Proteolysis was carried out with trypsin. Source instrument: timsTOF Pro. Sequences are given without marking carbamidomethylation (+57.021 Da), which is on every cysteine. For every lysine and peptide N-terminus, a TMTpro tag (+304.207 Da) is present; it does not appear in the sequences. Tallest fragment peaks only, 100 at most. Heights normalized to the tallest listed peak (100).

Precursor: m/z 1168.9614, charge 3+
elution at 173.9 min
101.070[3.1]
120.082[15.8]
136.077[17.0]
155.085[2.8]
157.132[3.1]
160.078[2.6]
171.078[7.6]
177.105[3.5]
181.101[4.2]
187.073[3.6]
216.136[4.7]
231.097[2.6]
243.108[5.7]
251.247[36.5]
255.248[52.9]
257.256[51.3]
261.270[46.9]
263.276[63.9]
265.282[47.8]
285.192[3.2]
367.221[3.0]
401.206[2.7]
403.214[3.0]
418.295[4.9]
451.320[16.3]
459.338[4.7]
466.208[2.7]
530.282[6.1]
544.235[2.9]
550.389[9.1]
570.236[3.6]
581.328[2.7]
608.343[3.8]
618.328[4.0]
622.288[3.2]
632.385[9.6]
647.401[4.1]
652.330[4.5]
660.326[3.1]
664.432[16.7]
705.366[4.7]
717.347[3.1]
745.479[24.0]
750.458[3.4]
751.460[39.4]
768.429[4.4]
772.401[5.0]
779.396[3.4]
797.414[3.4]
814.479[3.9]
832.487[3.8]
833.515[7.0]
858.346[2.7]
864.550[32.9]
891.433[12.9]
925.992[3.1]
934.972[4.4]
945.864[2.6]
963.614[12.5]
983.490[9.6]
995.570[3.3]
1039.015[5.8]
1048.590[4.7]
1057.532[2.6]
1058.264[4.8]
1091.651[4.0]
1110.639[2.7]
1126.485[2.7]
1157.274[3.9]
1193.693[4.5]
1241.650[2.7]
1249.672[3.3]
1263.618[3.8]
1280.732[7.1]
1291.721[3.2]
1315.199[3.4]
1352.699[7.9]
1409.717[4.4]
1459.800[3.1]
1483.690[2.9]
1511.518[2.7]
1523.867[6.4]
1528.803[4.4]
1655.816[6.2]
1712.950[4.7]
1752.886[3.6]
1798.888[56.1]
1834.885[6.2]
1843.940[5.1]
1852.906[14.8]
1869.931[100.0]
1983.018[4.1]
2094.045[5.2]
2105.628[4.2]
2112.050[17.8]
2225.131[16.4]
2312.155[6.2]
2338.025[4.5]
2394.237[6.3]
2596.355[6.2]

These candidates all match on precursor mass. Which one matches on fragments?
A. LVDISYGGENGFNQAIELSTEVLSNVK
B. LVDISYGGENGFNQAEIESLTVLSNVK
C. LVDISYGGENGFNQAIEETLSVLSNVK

A
b and y ions matched: 21 for A, 16 for B and 17 for C.

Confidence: 0.99
Annotation:
101.070 → imm(Q)
120.082 → imm(F)
136.077 → imm(Y)
231.097 → internal TE
243.108 → internal NQ
418.295 → b1
451.320 → y1
550.389 → y2
632.385 → b3
647.401 → y3-NH3
664.432 → y3
745.479 → b4
751.460 → y4
864.550 → y5
963.614 → y6
995.570 → b6
1048.590 → y16(2+)
1193.693 → y8
1280.732 → y9
1352.699 → b10
1409.717 → b11
1798.888 → b14
1852.906 → b15-NH3
1869.931 → b15
1983.018 → b16
2094.045 → b17-H2O
2112.050 → b17
2225.131 → b18
2312.155 → b19